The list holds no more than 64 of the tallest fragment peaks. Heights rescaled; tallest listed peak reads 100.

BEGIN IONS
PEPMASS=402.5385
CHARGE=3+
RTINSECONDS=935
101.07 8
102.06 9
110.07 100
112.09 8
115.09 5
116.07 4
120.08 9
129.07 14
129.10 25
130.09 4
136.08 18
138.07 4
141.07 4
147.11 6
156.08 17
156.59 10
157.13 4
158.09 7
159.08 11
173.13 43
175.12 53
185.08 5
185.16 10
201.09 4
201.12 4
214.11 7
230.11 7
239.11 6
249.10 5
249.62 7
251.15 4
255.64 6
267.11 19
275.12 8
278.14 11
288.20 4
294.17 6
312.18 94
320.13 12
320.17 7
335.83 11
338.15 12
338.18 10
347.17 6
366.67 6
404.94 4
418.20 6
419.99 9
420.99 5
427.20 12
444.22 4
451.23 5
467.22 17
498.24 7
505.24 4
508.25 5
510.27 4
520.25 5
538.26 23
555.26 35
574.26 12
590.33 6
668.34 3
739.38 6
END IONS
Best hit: SIHEAIGADHR, secure
Calculated monoisotopic mass: 1204.5949 Da; Error: -1.0 ppm; Explained intensity: 73%; Cleavages seen: 9 of 10; Observed mass: 1204.594 Da; Stretches of unproven order: S1-I2
Explained peaks:
mz,ion
175.12,y(1)
312.18,y(2)
156.59,y(2)++
427.20,y(3)
214.11,y(3)++
498.24,y(4)
249.62,y(4)++
555.26,y(5)
278.14,y(5)++
668.34,y(6)
739.38,y(7)
335.83,y(9)+++
201.12,b(2)
338.18,b(3)
467.22,b(4)
538.26,b(5)
158.09,y(1)-NH3
294.17,y(2)-H2O
320.17,b(3)-H2O
520.25,b(5)-H2O
173.13,a(2)
510.27,a(5)
101.07,int. GA-CO
129.07,int. GA
201.09,int. EA
239.11,int. HE-CO
249.10,int. HE-H2O
251.15,int. IH
267.11,int. HE
320.13,int. HEA-H2O
338.15,int. HEA
451.23,int. IHEA
102.06,E immonium
110.07,H immonium
112.09,R-NH3 immonium

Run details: The sample is from Arabidopsis thaliana. Digestion of the proteins employed trypsin. The measurements used Q Exactive HF-X as the mass spectrometer and HCD for fragmentation.